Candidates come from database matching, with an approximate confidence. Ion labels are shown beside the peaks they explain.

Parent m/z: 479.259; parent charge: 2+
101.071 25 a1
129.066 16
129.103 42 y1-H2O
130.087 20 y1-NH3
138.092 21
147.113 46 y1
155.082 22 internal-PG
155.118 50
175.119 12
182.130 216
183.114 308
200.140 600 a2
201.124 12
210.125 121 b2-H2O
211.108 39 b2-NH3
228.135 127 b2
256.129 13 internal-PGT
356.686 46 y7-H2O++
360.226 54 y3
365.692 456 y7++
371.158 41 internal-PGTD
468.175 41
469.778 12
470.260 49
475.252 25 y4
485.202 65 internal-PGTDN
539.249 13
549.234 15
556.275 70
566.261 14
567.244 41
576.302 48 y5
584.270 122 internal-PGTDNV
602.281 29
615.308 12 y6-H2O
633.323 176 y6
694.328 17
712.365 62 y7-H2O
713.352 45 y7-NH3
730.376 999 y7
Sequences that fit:
#1 QVPGTDNVK: 90%
Modified residues: none | From protein: Electron transfer flavoprotein small subunit (GFC01_11555, A0A6N7IS37) | Position in protein: 9-17 | Order not fixed by the main ion series: Q1-V2, N7-V8

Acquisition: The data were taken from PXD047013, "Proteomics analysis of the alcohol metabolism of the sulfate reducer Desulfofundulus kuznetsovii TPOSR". Taxonomy: Desulfofundulus sp. TPOSR. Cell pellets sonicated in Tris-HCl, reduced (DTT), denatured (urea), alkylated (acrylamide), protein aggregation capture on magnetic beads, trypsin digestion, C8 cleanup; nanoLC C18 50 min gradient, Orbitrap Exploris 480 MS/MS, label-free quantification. The sample: strain: TPOSR (DSM 110707); genome: GCF_011393055.1; material: cells; treatment: lactate (20 mM) as electron donor; time: mid-exponential phase. Enzymatic digestion was performed using trypsin. Fragment spectra were generated by HCD and measured on Orbitrap Exploris 480.